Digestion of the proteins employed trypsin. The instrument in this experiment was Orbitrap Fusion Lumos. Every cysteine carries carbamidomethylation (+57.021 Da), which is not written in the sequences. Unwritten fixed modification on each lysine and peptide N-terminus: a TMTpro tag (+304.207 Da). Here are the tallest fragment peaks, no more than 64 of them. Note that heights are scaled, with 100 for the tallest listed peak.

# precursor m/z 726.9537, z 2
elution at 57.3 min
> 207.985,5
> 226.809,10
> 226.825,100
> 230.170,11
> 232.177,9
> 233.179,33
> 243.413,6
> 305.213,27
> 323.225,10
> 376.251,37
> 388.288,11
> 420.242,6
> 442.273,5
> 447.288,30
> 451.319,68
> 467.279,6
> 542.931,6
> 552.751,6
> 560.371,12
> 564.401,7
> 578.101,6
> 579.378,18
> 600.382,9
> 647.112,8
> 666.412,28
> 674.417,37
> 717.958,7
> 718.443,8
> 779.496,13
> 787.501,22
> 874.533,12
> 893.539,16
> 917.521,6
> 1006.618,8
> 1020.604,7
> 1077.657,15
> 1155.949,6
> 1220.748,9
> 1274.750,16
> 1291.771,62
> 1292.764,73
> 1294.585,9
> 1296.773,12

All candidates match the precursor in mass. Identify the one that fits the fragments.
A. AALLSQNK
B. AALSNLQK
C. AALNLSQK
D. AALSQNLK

C: AALNLSQK.

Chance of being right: 0.99
Assignments: intact tag (305.213), b1 (376.251), b2 (447.288), y1 (451.319), b3 (560.371), y2 (579.378), y3 (666.412), b4 (674.417), precursor-H2O++ (717.958), precursor-NH3++ (718.443), y4 (779.496), b5 (787.501), b6 (874.533), y5 (893.539), y6 (1006.618), y7 (1077.657)